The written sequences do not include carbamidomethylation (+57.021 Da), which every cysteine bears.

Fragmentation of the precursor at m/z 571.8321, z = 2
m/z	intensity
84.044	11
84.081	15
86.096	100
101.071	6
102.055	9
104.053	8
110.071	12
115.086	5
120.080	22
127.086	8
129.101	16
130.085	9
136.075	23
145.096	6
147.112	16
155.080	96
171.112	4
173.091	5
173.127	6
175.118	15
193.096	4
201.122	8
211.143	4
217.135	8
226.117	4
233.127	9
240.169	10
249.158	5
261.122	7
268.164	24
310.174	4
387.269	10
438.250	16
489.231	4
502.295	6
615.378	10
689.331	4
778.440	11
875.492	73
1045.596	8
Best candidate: PGLPYLDIVR (0.99)
Modified residues: none; Error: +0.1 ppm; Backbone bonds with an ion: 8 of 9; Protein: Delta-aminolevulinic acid dehydratase (ALAD, A0A671XVW2); Location: 270-279; Organism: Sparus aurata; Order taken from the database: I8-V9
Peak annotations: 86.096: Imm-L/I, 127.086: a2, 136.075: Imm-Y, 155.080: b2, 171.112: internal-GL, 175.118: y1, 211.143: internal-LP, 233.127: internal-PY-CO, 240.169: a3, 261.122: internal-PY, 268.164: b3, 387.269: y3, 438.250: y7^2+, 489.231: internal-PYLD, 502.295: y4, 615.378: y5, 778.440: y6, 875.492: y7, 1045.596: y9

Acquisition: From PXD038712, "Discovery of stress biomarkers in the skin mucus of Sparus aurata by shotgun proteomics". This sample is of Sparus aurata origin. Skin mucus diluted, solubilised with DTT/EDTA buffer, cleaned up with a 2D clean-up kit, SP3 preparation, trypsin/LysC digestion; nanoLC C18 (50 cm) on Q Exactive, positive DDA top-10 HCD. The sample: material: skin mucus; treatment: hypoxia. Protease for the digest: trypsin. Measurements were performed with Q Exactive as the instrument.